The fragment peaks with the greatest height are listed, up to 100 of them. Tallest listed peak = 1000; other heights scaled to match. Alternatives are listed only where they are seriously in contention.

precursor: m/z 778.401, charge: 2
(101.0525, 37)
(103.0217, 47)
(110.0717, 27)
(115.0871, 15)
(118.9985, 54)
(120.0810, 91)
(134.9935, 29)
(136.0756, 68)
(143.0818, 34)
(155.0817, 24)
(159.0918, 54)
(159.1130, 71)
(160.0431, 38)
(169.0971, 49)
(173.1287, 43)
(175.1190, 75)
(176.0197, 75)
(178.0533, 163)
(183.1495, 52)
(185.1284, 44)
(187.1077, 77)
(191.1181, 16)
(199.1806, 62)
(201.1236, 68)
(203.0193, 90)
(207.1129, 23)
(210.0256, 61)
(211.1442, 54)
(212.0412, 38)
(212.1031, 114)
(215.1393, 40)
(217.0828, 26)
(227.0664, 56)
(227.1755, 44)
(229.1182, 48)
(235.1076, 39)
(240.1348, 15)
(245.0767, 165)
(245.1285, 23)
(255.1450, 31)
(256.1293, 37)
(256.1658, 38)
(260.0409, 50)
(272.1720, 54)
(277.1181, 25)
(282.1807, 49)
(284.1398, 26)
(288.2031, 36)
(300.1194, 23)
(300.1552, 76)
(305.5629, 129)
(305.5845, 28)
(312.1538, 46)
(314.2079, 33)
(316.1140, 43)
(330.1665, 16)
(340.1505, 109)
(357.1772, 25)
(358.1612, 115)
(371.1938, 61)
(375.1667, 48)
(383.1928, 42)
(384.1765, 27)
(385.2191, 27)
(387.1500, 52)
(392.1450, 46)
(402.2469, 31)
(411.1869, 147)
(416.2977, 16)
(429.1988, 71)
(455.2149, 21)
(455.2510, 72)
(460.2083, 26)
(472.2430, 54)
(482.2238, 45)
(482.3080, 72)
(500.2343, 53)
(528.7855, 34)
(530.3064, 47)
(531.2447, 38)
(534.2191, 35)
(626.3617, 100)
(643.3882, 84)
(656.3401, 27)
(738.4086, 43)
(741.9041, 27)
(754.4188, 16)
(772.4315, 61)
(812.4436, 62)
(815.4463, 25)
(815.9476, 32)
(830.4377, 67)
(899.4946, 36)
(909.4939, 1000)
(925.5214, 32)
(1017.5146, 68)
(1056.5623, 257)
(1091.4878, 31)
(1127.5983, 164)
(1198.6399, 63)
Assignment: EDLAAFPWGSPLPR - 0.99
PTMs: none | Molecular formula: C73H106N18O20 | Calculated monoisotopic mass: 1554.7831 Da | Bonds covered: 10 of 13 | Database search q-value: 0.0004 | Source protein: Amine oxidase [copper-containing] 2 (Aoc2, Q812C9) | Residues: 569-582 | Taxon: Mus musculus | Observed mass: 1554.787 Da | Residues whose order the peaks leave open: E1-D2, G9-S10, P11-L12
Ions assigned:
- y1, 175.1190
- y2, 272.1720
- y4, 482.3080
- y6, 626.3617
- y7, 812.4436
- y8, 909.4939
- y8^2, 455.2510
- y9, 1056.5623
- y9^2, 528.7855
- y10, 1127.5983
- y11, 1198.6399
- b2, 245.0767
- b3, 358.1612
- b4, 429.1988
- b5, 500.2343
- y2-NH3, 255.1450
- b2-H2O, 227.0664
- b3-H2O, 340.1505
- b4-H2O, 411.1869
- b5-H2O, 482.2238
- a2, 217.0828
- a3, 330.1665
- a5, 472.2430
- internal AA-CO, 115.0871
- internal AA, 143.0818
- internal PL-CO, 183.1495
- internal LA, 185.1284
- internal DL-CO, 201.1236
- internal PL, 211.1442
- internal DL, 229.1182
- internal FP, 245.1285
- internal LAA, 256.1658
- internal PW, 284.1398
- internal DLA, 300.1552
- internal DLAA, 371.1938
- imm F, 120.0810
- imm W, 159.0918

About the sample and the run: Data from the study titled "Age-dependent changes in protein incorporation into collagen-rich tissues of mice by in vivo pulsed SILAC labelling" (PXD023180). This one is from Mus musculus. Sample conditions: treatment: pulsed SILAC heavy lysine diet. The proteins had been digested by trypsin. Fragment ions were generated by HCD.